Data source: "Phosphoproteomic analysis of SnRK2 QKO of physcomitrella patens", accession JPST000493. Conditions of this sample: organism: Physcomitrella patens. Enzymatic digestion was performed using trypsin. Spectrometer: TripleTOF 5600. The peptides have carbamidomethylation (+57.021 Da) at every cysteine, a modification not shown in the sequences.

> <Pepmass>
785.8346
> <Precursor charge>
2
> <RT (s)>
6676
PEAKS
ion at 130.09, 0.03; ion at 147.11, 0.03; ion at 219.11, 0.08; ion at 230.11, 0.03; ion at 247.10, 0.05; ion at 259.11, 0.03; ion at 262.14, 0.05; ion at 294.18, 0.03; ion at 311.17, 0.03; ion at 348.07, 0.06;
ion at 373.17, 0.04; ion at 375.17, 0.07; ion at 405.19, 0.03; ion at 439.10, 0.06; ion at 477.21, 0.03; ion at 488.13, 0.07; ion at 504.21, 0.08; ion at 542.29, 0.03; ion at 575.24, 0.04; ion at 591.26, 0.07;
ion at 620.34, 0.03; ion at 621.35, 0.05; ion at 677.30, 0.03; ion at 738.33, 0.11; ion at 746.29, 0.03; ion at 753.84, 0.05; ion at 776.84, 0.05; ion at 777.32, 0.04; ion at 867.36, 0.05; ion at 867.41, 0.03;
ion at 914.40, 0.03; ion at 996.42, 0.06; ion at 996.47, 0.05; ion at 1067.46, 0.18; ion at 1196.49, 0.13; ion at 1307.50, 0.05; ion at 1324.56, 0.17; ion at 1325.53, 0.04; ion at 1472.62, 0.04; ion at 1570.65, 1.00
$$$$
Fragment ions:
1570.65  parent
1067.46  y9
1324.56  y11
1196.49  y10
738.33  y6
219.11  a2
504.21  b4
375.17  b3
591.26  y5
996.42  y8
776.84  parent-H2O++
262.14  y2
867.36  y7
575.24  b5
373.17  y3-H2O
777.32  parent-NH3++
130.09  y1-NH3
Ranked matches:
1. M(ox)VQEAEEFAEEDK | very strong, 99%
PTMs: oxidation on M1; Formula: C65H99N15O28S; Theoretical neutral mass: 1569.6505 Da; Matched intensity: 72%; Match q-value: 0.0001; Precursor neutral mass: 1569.655 Da; Residues the ladder does not order: M1-V2, A9-E11, D12-K13